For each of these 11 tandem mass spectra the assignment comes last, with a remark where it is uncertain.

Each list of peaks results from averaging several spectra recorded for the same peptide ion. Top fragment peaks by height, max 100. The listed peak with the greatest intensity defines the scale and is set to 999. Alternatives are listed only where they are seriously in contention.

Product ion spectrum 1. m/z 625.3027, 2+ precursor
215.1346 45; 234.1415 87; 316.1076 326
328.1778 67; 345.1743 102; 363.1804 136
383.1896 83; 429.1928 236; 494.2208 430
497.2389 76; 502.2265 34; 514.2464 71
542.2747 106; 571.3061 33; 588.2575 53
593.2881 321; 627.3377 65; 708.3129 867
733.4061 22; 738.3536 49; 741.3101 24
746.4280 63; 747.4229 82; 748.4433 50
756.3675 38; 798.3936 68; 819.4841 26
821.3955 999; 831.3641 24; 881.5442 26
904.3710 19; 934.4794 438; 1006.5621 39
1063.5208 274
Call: GEELLDVMESK [high]
Matched intensity: 83%
Ion assignments:
ion	m/z
y2	234.14
y3	363.18
y4	494.22
y5	593.29
y6	708.31
y7	821.40
y8	934.48
y9	1063.52
b3	316.11
b4	429.19
b5	542.27
b7	756.37
y3-H2O	345.17
b7-H2O	738.35
internal-LDV	328.18

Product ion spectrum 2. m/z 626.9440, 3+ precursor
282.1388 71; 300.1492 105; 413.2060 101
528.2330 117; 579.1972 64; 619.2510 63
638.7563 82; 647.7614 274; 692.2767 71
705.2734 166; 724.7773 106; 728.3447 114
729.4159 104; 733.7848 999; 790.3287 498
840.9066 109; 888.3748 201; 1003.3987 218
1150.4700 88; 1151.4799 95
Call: EGIIGDGSFDC[+57.0215]TVDHEK [high]
Matched intensity: 90%
Ion assignments:
ion	m/z
y3	413.21
y4	528.23
y6	728.34
y7	888.37
y8	1003.40
y9	1150.47
y10++	619.25
y11++	647.76
y12++	705.27
y13++	733.78
y14++	790.33
b3	300.15
y11-H2O++	638.76
y13-H2O++	724.78
b3-H2O	282.14
y9 isotope	1151.48

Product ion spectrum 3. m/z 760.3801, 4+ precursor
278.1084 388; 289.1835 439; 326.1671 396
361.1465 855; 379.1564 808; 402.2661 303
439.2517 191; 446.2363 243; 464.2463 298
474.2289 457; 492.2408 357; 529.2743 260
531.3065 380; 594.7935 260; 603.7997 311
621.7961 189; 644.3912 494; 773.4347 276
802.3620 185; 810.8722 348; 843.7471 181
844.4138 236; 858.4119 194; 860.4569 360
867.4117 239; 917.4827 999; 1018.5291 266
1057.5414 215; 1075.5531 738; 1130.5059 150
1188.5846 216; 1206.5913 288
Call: GGYTISDNSTGNKPDLIVMGTGSELEIAAK [medium]; alternatively GGYTISDNSTGNKPDIIVMGTGSELEIAAK [very low]
Ion assignments, taking the likeliest candidate:
ion	m/z
y3	289.18
y4	402.27
y5	531.31
y6	644.39
y7	773.43
y8	860.46
y9	917.48
y10	1018.53
y11	1075.55
y12	1206.59
y12++	603.80
b3	278.11
b4	379.16
b5	492.24
b16++	810.87
b17++	867.41
y11-H2O	1057.54
y11-H2O++	529.27
y12-H2O	1188.58
y12-H2O++	594.79
b4-H2O	361.15
b5-H2O	474.23
b16-NH3++	802.36
b17-H2O++	858.41
a5	464.25
internal-PDL	326.17
internal-PDLI	439.25

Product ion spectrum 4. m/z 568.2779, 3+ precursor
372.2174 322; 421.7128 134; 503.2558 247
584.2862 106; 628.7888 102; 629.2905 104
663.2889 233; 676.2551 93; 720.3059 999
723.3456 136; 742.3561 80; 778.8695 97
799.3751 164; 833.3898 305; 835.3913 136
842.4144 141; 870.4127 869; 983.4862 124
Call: FWIHGTGALGC[+57.0215]MPQK [high]
Matched intensity: 86%
Ion assignments:
ion	m/z
y3	372.22
y4	503.26
y5	663.29
y6	720.31
y7	833.39
y12++	628.79
b4	584.29
b6	742.36
b7	799.38
b8	870.41
b9	983.49
a8	842.41
y12++ isotope	629.29

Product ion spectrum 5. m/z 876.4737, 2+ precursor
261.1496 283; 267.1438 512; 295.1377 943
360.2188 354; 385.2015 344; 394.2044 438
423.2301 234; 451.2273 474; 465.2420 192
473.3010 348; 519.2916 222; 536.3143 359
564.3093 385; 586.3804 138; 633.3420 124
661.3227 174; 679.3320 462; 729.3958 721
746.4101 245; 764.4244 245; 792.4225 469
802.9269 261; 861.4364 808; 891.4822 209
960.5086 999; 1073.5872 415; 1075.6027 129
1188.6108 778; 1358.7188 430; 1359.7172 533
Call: FFVGLDIVDC[+57.0215]LLVNK [high]
Matched intensity: 95%
Ion assignments:
ion	m/z
y2	261.15
y3	360.22
y4	473.30
y5	586.38
y6	746.41
y7	861.44
y8	960.51
y9	1073.59
y10	1188.61
y12	1358.72
y13++	729.40
y14++	802.93
b2	295.14
b3	394.20
b4	451.23
b5	564.31
b6	679.33
b7	792.42
b8	891.48
b6-H2O	661.32
a2	267.14
a4	423.23
a5	536.31
a7	764.42
internal-VGLD	385.20
y12 isotope	1359.72

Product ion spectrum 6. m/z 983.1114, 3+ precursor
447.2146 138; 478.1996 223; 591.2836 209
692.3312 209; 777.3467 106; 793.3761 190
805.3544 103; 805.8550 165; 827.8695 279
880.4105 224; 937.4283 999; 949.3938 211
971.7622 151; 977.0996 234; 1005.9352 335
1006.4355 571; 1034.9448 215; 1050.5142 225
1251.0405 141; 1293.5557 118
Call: EAFVSEYSHSGVTNTC[+57.0215]QLGSTTLMDGR [fairly high]
Matched intensity: 93%
Ion assignments:
ion	m/z
y4	478.20
y5	591.28
y6	692.33
y7	793.38
y8	880.41
y9	937.43
y10	1050.51
y14++	777.35
y15++	827.87
y23++	1251.04
b4	447.21
b12	1293.56
b15++	805.35
b17++	949.39
b18++	1005.94
p-H2O+++	977.10
b15++ isotope	805.86
b18++ isotope	1006.44

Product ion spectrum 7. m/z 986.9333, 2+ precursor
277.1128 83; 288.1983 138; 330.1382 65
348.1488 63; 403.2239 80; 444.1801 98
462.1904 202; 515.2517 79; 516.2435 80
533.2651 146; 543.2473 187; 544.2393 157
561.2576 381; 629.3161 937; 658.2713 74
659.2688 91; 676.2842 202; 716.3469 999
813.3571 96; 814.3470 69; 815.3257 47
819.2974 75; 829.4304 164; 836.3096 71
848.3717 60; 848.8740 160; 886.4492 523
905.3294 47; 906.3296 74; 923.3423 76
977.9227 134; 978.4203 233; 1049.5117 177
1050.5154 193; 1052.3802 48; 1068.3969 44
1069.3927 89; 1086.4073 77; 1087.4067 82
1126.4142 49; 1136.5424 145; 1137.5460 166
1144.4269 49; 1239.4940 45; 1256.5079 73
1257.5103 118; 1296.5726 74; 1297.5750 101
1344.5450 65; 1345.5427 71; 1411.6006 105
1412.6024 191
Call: EFAN[+0.9840]VDC[+57.0215]SYGLSPEDLR [high]
Matched intensity: 71%
Ion assignments:
ion	m/z
y2	288.20
y3	403.22
y5	629.32
y6	716.35
y7	829.43
y8	886.45
y9	1049.51
y10	1136.54
y11	1296.57
y12	1411.60
y14++	813.36
y15++	848.87
b2	277.11
b3	348.15
b9	1087.41
b10	1144.43
b11	1257.51
b12	1344.55
b3-H2O	330.14
b5-H2O	544.24
b6-H2O	659.27
b7-H2O	819.30
b8-H2O	906.33
b9-H2O	1069.39
b10-H2O	1126.41
b11-H2O	1239.49
p-H2O++	977.92
p-NH3++	978.42
y9 isotope	1050.52
y10 isotope	1137.55
y11 isotope	1297.58
b12 isotope	1345.54

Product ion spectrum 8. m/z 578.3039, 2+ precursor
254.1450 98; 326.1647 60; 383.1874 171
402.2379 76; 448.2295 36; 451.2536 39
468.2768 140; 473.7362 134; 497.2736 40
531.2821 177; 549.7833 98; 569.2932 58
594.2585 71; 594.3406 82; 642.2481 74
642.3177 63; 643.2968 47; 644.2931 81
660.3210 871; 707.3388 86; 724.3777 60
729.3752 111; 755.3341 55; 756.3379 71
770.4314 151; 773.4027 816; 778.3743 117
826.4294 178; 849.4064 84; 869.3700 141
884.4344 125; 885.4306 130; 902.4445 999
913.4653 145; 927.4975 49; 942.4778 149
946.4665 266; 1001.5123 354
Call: GPVEIEEINR [high]
Matched intensity: 64%
Ion assignments:
ion	m/z
y3	402.24
y4	531.28
y5	660.32
y6	773.40
y7	902.44
y8	1001.51
y9++	549.78
b3	254.15
b4	383.19
y5-H2O	642.32
y5-NH3	643.30
y7-H2O	884.43
p-H2O++	569.29
internal-PVE	326.16
y7-H2O isotope	885.43

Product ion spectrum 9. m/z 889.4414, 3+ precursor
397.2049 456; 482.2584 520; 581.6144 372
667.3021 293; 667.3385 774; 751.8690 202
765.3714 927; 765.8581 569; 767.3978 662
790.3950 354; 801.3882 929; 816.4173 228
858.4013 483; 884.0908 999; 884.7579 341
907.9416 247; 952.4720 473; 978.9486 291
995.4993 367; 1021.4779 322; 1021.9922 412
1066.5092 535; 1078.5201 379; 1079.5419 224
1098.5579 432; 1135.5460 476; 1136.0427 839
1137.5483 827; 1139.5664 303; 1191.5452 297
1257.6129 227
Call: GPLEN[+0.9840]LLDHLDDPVANNAWVYATK [fairly high]
Matched intensity: 53%
Ion assignments:
ion	m/z
y4	482.26
y6	767.40
y8	952.47
y9	1066.51
y10	1137.55
y12++	667.34
y18++	1021.48
y20++	1135.55
b4	397.20
b12++	667.30
b14++	765.37
y21-NH3++	1191.55
y18++ isotope	1021.99
y20++ isotope	1136.04

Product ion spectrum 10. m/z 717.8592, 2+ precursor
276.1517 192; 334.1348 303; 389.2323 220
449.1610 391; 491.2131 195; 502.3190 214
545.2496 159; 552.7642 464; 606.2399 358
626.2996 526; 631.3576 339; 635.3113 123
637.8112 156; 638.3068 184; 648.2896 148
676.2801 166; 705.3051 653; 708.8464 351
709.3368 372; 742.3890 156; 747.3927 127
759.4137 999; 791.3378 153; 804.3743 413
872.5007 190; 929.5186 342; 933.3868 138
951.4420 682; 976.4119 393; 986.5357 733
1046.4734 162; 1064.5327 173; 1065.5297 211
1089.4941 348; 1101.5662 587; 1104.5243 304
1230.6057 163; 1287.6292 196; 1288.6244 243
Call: FGEDGGIQELLEK [high]
Matched intensity: 55%
Ion assignments:
ion	m/z
y2	276.15
y3	389.23
y4	502.32
y5	631.36
y6	759.41
y7	872.50
y8	929.52
y9	986.54
y10	1101.57
y11	1230.61
y12	1287.63
b3	334.13
b4	449.16
b7	676.28
b9	933.39
b10	1046.47
y6-NH3	742.39
y12-H2O++	635.31
a7	648.29
p-H2O++	708.85
p-NH3++	709.34
y12 isotope	1288.62

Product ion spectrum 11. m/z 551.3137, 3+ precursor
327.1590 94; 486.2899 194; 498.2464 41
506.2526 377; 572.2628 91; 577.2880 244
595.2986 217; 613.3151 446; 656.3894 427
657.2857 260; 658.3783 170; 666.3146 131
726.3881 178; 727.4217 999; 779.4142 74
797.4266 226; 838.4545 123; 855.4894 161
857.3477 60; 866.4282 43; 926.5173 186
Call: EPITTALAQAGLLEPK [fairly high]
Matched intensity: 68%
Ion assignments:
ion	m/z
y4	486.29
y6	656.39
y7	727.42
y8	855.49
y9	926.52
b6	613.32
b7	726.39
b8	797.43
y8-NH3	838.45
b6-H2O	595.30
b8-H2O	779.41

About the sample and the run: Sample: Zea mays. These are CID spectra.